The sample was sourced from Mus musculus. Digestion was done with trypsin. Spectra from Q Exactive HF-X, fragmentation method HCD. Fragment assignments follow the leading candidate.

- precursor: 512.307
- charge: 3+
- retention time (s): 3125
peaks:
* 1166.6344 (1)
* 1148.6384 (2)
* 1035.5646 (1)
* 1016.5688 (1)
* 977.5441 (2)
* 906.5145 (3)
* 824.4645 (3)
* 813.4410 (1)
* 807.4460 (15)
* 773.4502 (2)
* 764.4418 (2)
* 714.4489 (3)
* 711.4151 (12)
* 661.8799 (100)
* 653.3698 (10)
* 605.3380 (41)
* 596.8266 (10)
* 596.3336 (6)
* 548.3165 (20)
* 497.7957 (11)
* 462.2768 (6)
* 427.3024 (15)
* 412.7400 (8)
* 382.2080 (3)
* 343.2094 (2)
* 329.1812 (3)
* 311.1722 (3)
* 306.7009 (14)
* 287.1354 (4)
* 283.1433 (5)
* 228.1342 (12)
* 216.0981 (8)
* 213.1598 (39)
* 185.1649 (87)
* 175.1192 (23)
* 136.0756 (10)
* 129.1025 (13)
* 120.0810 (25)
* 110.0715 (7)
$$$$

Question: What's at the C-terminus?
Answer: It is arginine (R).

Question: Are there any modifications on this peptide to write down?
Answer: No, none.

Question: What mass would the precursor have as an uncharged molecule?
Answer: M = (m/z − 1.00728) × 3 = 1533.899 Da.

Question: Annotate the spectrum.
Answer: y12++ 661.8799; a2 185.1649; y11++ 605.3380; b2 213.1598; y1 175.1192; y10++ 548.3165; y7-NH3 807.4460; y5++ 306.7009; y13++ 711.4151; internal-LN 228.1342; y9++ 497.7957; y12-NH3++ 653.3698; y11-NH3++ 596.8266; internal-NT 216.0981; y7++ 412.7400; y8++ 462.2768; y11-H2O++ 596.3336; internal-NTA 287.1354; internal-LNT 329.1812; internal-LNT-H2O 311.1722; y8-NH3 906.5145; y3 343.2094; y9-NH3 977.5441

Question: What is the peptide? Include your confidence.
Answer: LVLNTAVPDRLPAR (99%)